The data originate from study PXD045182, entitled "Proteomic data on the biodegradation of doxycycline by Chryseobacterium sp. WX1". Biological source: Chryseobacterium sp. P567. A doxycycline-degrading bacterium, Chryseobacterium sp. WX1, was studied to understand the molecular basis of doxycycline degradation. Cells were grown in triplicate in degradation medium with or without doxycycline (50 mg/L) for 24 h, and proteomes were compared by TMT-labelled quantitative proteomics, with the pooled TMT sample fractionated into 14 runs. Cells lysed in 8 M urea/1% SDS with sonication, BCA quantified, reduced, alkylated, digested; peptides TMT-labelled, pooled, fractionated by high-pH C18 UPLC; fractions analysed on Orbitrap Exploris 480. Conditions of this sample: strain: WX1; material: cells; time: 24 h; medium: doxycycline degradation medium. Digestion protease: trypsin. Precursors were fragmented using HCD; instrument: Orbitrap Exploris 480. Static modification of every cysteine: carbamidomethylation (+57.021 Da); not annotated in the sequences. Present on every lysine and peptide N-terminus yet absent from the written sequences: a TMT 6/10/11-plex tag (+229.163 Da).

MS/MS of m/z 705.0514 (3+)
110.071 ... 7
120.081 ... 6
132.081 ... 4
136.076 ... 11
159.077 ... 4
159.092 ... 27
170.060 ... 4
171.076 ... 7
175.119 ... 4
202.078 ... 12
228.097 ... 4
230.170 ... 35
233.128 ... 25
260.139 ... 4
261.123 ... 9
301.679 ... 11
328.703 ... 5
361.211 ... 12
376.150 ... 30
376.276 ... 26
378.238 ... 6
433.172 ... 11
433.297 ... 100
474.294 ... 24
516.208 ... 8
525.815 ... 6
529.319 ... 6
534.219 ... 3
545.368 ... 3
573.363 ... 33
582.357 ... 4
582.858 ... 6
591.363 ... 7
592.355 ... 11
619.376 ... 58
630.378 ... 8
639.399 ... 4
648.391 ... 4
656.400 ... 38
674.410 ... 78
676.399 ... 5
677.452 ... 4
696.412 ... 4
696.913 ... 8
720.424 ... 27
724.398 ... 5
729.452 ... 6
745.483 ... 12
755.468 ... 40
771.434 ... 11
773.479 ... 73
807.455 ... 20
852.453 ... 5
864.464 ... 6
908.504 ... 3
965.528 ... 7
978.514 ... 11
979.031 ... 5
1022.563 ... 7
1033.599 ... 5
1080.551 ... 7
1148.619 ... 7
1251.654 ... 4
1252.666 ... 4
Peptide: MLVTVPYDGTSTWGK
Posterior probability: 0.99
Molecular formula: C91[13C]8H155N19[15N]2O27S
Theoretical neutral mass: 2112.1331 Da
Bond coverage: 13 of 14
Cleavage: one end was not made by the enzyme
Ion assignments: imm Y = 136.076; int GT = 159.077; imm W = 159.092; intact tag = 230.170; int PY-CO = 233.128; int PY = 261.123; y3-NH3(2+) = 301.679; b1 = 361.211; int PYD = 376.150; y1 = 376.276; int PYDG = 433.172; y2 = 433.297; b2 = 474.294; int PYDGT = 534.219; a3 = 545.368; b3 = 573.363; y3 = 619.376; b4-H2O = 656.400; b4 = 674.410; y4 = 720.424; a5 = 745.483; b5-H2O = 755.468; b5 = 773.479; y5 = 807.455; y6 = 908.504; y7 = 965.528; b7 = 1033.599; y8 = 1080.551; b8 = 1148.619